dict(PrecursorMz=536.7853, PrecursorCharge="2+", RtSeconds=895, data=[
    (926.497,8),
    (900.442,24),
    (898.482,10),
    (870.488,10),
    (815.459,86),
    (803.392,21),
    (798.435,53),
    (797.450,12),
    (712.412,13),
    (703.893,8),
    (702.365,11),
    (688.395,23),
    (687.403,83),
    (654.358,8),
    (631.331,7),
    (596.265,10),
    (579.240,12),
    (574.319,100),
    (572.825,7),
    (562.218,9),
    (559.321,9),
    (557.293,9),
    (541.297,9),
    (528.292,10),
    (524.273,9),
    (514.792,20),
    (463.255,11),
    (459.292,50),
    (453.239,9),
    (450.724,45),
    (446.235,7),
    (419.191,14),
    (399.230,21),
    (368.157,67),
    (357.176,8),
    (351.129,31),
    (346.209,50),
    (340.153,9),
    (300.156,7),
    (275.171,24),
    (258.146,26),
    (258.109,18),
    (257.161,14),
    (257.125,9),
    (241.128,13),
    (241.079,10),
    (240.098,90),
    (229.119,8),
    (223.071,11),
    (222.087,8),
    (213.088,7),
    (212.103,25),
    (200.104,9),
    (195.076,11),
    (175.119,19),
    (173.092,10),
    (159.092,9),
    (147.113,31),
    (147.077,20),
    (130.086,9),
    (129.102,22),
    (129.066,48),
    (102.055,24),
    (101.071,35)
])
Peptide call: EQQLDLAQK, probability 99%
Chemical formula: C45H77N13O17
Intensity explained: 64%
Bond coverage: 7 of 8
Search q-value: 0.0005
Source protein: Pyruvate, phosphate dikinase (Amuc_1974, B2UNS1)
Species: Akkermansia muciniphila
Stretches of unproven order: E1-Q2
Peak labels:
mz,ion
147.11,y1
275.17,y2
346.21,y3
459.29,y4
574.32,y5
687.40,y6
815.46,y7
258.11,b2
129.10,y1-H2O
130.09,y1-NH3
257.16,y2-H2O
258.15,y2-NH3
557.29,y5-NH3
797.45,y7-H2O
798.44,y7-NH3
399.23,y7-H2O^2
926.50,y8-NH3
463.26,y8-H2O^2
240.10,b2-H2O
241.08,b2-NH3
368.16,b3-H2O
596.27,b5-H2O
102.06,a1
200.10,int AQ
229.12,int LD
257.13,int QQ
300.16,int DLA
357.18,int QLD
101.07,Q immonium
Apparently also in the isolation window: ATPDELEAAR, charge 2, m/z 536.77; its peaks: b2 173.09, y1 175.12, y4 446.24, y5 559.32, y7 803.39, y8 900.44

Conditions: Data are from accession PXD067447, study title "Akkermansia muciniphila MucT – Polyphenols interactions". Source organism: Akkermansia muciniphila ATCC BAA-835. Sample details: strain: MucT (ATCC BAA-835); material: cells; medium: basal medium; treatment: vehicle control; time: 12 h. Cleaved with trypsin. Spectra were recorded on Orbitrap Exploris 480 using HCD fragmentation.